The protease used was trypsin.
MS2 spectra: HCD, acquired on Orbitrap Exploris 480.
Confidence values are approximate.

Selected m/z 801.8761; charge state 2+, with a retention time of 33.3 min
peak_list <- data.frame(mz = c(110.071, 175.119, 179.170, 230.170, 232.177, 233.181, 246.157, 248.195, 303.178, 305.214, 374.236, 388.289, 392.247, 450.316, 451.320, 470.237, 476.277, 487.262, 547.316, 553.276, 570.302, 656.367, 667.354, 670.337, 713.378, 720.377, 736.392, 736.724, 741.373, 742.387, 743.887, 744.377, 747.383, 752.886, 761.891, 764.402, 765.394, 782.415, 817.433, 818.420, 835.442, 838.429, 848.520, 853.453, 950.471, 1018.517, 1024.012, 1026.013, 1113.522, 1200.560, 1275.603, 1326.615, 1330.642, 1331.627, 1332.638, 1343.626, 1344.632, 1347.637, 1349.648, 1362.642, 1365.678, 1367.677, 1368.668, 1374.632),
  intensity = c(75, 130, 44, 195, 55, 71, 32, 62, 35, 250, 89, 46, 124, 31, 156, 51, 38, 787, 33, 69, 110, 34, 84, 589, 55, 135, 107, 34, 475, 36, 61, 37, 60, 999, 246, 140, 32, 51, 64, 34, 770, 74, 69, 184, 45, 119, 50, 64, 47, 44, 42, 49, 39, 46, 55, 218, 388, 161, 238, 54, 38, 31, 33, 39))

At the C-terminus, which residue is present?
R = arginine.

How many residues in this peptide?
The peptide is 12 residues long.

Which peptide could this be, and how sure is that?
[+304.2071]-SYDAPPT[+79.9663]PSGAR, probability 0.99

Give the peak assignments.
[(175.12, "y1"), (246.16, "y2"), (303.18, "y3"), (305.21, "tag ion"), (392.25, "b1"), (470.24, "y5-NH3"), (487.26, "y5"), (570.30, "y6-H3PO4"), (667.35, "y7-H3PO4"), (670.34, "b3"), (713.38, "a4"), (741.37, "b4"), (752.89, "precursor-H3PO4^2"), (764.40, "y8-H3PO4"), (835.44, "y9-H3PO4"), (838.43, "b5"), (950.47, "y10-H3PO4"), (1018.52, "b7-H3PO4")]

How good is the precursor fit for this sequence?
The m/z should be 801.8778 in theory, so the error is -2.2 ppm.